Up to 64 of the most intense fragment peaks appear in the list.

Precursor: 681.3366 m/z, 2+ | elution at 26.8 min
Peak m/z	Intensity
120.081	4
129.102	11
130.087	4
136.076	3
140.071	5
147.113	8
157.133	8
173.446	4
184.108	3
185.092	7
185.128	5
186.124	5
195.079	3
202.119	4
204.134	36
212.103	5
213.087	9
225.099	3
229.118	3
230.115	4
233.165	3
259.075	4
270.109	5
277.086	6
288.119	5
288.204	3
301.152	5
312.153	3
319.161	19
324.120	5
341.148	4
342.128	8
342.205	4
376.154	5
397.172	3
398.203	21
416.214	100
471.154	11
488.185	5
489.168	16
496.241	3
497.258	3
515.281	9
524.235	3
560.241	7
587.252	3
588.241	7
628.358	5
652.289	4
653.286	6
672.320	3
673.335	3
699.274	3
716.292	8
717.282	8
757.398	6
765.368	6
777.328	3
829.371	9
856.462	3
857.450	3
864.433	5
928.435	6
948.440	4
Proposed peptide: QTEM[Oxidation]VELVPN[Deamidated]GK (99%)
Modified residues: oxidation on M4 and deamidation on N10
Chemical formula: C57H96N14O22S
Precursor error: +3.1 ppm
Intensity explained: 68%
Bonds covered: 6 of 11
Protein's organism: Mus musculus
Neutral mass: 1360.659 Da
Order not fixed by the main ion series: Q1-T2, E3-L7
Fragment matches:
- y1, 147.113
- y2, 204.134
- y3, 319.161
- y4, 416.214
- y5, 515.281
- b2, 230.115
- y1-H2O, 129.102
- y1-NH3, 130.087
- y2-H2O, 186.124
- y3-H2O, 301.152
- y4-H2O, 398.203
- b2-H2O, 212.103
- b2-NH3, 213.087
- b3-H2O, 341.148
- b3-NH3, 342.128
- b4-H2O, 488.185
- b4-NH3, 489.168
- b5-H2O, 587.252
- b6-H2O, 716.292
- b6-NH3, 717.282
- b7-H2O, 829.371
- b8-H2O, 928.435
- a2, 202.119
- internal VE, 229.118
- internal EM[Oxidation]-H2O, 259.075
- internal PN[Deamidated]G, 270.109
- internal EM[Oxidation], 277.086
- internal VPN[Deamidated], 312.153
- internal EM[Oxidation]V, 376.154

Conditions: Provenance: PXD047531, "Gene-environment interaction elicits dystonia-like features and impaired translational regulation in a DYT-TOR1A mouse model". Taxon: Mus musculus. The study tests whether a peripheral nerve crush injury triggers dystonia-like movement in mice carrying the DYT-TOR1A knock-in mutation, compared with wild-type mice. Cortex, striatum and cerebellum from injured and naive animals were profiled by proteomics as part of a multi-omic analysis. The sample: material: cerebral cortex; treatment: naive (no nerve injury); fraction: 5. The peptides come from proteins digested with trypsin. The fragmentation method was HCD, and the measurements were made on Orbitrap Fusion.